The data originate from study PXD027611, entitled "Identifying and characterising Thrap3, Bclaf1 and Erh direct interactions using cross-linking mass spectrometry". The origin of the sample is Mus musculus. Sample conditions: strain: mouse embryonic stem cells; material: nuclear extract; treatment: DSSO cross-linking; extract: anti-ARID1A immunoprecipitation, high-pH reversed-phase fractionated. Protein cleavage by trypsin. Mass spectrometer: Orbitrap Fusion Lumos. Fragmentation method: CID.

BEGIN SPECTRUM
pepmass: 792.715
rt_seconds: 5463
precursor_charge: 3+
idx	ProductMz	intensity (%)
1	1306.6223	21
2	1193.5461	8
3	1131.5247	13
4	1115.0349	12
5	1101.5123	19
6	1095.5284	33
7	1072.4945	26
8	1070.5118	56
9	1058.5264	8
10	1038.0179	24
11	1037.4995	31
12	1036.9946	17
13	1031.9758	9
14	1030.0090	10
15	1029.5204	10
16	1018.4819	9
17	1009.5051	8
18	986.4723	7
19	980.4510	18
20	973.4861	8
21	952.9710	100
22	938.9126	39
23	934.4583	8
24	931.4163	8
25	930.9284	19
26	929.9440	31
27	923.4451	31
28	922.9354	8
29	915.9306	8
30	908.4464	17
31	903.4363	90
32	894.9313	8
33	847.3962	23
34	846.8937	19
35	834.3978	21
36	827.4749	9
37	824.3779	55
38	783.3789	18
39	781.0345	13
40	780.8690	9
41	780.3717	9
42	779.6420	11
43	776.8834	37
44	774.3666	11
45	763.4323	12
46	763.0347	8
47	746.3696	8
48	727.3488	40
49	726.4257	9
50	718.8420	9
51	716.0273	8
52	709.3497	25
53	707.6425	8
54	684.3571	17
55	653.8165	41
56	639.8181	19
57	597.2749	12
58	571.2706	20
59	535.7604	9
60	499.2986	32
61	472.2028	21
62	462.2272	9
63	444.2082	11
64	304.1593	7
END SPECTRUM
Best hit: DADGLVIDQHEIFVDYELER
ID confidence: very strong
Modified residues: none
Monoisotopic mass: 2375.1281 Da
Bonds covered: 15 of 19
Protein: U11/U12 small nuclear ribonucleoprotein 35 kDa protein (Snrnp35, Q9D384)
Position in protein: 111-130
Residues the ladder does not order: D1-A2, D8-E11
Fragment ions: 304.1593 -> y2, 444.2082 -> a5, 462.2272 -> y7²⁺, 472.2028 -> b5, 535.7604 -> y8²⁺, 571.2706 -> b6, 597.2749 -> b11²⁺, 653.8165 -> b12²⁺, 684.3571 -> b7, 709.3497 -> y5, 718.8420 -> b13-NH3²⁺, 727.3488 -> b13²⁺, 776.8834 -> b14²⁺, 780.3717 -> y12-H2O²⁺, 780.8690 -> y12-NH3²⁺, 824.3779 -> y6, 834.3978 -> b15²⁺, 846.8937 -> y13²⁺, 847.3962 -> y13²⁺ 13C, 894.9313 -> y14-NH3²⁺, 903.4363 -> y14²⁺, 915.9306 -> b16²⁺, 923.4451 -> y7, 952.9710 -> y15²⁺, 980.4510 -> b17²⁺, 1009.5051 -> y16²⁺, 1029.5204 -> y17-NH3²⁺, 1036.9946 -> b18²⁺, 1037.4995 -> b18²⁺ 13C, 1038.0179 -> y17²⁺, 1070.5118 -> y8, 1095.5284 -> y18²⁺, 1101.5123 -> b19²⁺, 1193.5461 -> b11, 1306.6223 -> b12